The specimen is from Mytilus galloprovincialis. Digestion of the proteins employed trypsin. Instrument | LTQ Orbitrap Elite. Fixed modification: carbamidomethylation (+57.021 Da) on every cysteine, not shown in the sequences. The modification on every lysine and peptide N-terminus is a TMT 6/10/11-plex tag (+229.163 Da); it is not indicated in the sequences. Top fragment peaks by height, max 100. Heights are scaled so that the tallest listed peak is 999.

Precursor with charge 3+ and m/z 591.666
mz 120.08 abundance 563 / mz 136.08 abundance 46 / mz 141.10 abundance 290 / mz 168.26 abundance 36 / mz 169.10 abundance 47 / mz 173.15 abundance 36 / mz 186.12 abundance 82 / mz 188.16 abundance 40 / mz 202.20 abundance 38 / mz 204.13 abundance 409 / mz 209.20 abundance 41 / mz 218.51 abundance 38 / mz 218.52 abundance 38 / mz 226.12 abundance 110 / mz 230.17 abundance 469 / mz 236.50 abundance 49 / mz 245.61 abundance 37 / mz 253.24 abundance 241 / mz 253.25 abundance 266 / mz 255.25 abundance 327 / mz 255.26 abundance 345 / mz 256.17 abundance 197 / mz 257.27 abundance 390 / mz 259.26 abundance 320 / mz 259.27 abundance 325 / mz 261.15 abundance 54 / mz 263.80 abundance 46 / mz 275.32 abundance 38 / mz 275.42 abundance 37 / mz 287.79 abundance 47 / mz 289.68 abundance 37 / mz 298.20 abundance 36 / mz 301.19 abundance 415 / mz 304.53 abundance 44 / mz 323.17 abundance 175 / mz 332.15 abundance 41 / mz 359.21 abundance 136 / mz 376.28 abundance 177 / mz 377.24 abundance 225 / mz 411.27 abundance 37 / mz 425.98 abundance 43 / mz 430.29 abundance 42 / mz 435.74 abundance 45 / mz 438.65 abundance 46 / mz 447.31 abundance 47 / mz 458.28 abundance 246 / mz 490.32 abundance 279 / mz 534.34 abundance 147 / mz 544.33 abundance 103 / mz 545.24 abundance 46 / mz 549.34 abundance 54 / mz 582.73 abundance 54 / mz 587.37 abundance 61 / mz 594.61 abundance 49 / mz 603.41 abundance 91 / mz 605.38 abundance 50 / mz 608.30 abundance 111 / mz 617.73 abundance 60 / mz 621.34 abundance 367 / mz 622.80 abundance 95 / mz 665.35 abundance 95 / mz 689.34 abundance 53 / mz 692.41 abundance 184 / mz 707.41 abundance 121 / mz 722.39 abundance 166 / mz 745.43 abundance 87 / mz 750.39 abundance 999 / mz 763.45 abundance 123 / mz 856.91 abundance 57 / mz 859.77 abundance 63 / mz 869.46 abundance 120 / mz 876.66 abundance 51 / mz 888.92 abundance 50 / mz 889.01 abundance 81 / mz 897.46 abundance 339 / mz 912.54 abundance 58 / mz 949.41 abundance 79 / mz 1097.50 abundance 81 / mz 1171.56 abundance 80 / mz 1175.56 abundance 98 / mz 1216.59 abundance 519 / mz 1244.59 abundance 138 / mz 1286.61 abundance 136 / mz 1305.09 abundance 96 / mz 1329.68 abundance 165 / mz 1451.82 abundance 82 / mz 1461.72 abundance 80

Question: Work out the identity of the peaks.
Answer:
  120.08 Imm-F
  136.08 Imm-Y
  230.17 cleaved tag
  359.21 b1
  376.28 y1
  430.29 a2
  447.31 y2
  458.28 b2
  534.34 y3
  587.37 y4-18
  605.38 y4
  621.34 b3
  692.41 y5
  722.39 a4
  750.39 b4
  763.45 y6
  869.46 a5
  897.46 b5

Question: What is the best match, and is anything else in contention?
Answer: EVYEFLASASAK - 99%

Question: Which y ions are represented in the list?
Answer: y1, y2, y3, y4, y5 and y6.

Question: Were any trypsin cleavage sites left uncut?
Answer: Zero.